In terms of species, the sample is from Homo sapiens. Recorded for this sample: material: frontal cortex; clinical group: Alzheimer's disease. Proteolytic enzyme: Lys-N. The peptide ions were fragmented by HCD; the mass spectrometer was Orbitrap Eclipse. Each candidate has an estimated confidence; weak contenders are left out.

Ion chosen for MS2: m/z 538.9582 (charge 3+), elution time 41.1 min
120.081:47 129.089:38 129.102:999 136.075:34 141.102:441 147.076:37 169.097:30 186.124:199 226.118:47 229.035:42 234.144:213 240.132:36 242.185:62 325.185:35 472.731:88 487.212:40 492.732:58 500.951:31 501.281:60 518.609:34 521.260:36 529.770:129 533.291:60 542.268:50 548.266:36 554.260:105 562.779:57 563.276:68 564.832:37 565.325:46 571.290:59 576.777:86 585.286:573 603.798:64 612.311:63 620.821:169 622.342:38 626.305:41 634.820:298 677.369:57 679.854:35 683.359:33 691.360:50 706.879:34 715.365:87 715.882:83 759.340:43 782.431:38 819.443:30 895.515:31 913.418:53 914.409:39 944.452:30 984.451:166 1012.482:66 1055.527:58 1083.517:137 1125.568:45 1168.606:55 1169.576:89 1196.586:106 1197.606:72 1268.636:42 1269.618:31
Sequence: K[+57.0215]ADDGRPFPQVIKS (confidence 0.65); alternatively [+57.0215]-KADDGRPFPQVIKS (confidence 0.25)
Positional isomers that this scan does not fully resolve.
Protein: Fructose-bisphosphate aldolase A (ALDOA, P04075)
Observed mass: 1613.853 Da
Ions assigned under the best match:
| m/z | ion |
|---|---|
| 234.144 | y_2 |
| 564.832 | y_10²⁺ |
| 622.342 | y_11²⁺ |
| 679.854 | y_12²⁺ |
| 715.365 | y_13²⁺ |
| 487.212 | b_4 |
| 944.452 | b_8 |
| 472.731 | b_8²⁺ |
| 521.260 | b_9²⁺ |
| 1169.576 | b_10 |
| 585.286 | b_10²⁺ |
| 1268.636 | b_11 |
| 634.820 | b_11²⁺ |
| 691.360 | b_12²⁺ |
| 240.132 | b_2-NH3 |
| 120.081 | b_2-H2O²⁺ |
| 576.777 | b_10-NH3²⁺ |
| 626.305 | b_11-NH3²⁺ |
| 325.185 | int. PQV |